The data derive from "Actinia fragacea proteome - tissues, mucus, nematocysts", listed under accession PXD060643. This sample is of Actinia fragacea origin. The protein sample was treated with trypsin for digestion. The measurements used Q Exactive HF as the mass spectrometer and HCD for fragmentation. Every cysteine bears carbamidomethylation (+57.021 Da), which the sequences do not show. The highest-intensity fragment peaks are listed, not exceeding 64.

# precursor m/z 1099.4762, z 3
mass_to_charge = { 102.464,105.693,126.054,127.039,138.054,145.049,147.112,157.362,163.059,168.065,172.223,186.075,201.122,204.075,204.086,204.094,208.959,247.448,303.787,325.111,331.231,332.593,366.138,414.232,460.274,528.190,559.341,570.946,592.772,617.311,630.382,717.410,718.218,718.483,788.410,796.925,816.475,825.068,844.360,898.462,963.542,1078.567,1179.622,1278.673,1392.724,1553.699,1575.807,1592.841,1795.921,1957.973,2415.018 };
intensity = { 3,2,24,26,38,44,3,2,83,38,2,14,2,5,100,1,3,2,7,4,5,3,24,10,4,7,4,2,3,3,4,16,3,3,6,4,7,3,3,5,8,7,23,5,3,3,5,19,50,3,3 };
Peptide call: SLNVTDFVSAVEAIK with an N-glycan of about 1703 Da, composition not settled, taking the precursor as the M+1 isotope peak [good, 90%]
Annotated peaks:
- y1, 147.112
- y3, 331.231
- y4, 460.274
- y5, 559.341
- y6, 630.382
- y7, 717.410
- y8, 816.475
- y9, 963.542
- y10, 1078.567
- y11, 1179.622
- y12, 1278.673
- y13, 1392.724
- b2, 201.122
- b4, 414.232
- ox HexNAc fragment, 138.054
- ox HexNAc-2H2O, 168.065
- ox HexNAc-H2O, 186.075
- ox HexNAc, 204.086
- ox HexHexNAc, 366.138
- ox Hex2HexNAc, 528.190
- Y0(2+), 796.925
- Y1(2+), 898.462
- Y0, 1592.841
- Y1, 1795.921